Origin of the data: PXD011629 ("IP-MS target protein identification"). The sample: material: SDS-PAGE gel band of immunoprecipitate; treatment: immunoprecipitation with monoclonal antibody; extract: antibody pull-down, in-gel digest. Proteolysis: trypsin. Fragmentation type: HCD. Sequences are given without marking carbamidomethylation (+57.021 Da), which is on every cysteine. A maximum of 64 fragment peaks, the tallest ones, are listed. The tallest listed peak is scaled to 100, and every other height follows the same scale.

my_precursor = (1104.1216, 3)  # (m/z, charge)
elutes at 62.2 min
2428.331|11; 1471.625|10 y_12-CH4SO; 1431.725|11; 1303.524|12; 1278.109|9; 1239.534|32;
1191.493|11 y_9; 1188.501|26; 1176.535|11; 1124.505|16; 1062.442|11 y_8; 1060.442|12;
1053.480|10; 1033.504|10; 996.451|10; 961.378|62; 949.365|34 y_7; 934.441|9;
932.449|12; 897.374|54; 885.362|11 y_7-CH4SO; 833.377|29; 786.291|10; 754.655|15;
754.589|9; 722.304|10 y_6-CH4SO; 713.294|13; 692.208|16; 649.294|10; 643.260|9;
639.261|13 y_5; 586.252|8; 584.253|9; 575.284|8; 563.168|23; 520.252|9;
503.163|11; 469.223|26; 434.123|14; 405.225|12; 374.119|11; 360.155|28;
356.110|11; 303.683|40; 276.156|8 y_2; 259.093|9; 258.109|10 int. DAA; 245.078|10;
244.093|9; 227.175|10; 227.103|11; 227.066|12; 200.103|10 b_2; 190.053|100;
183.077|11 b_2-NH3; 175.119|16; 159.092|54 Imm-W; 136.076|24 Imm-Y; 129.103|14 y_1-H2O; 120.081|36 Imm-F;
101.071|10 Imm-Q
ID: AQQYYFDAAEAEAWMSEQELYM(ox)M(ox)SEEK [90%]
Modifications: oxidation on M22 and oxidation on M23; Chemical formula: C144H204N32O52S3; Error: -1.1 ppm; Intensity explained: 25%; Cleavages seen: 6 of 26; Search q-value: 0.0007; Order not fixed by the main ion series: A1-Q2, Q3-Q18, Y21-M22, M23-E25, E26-K27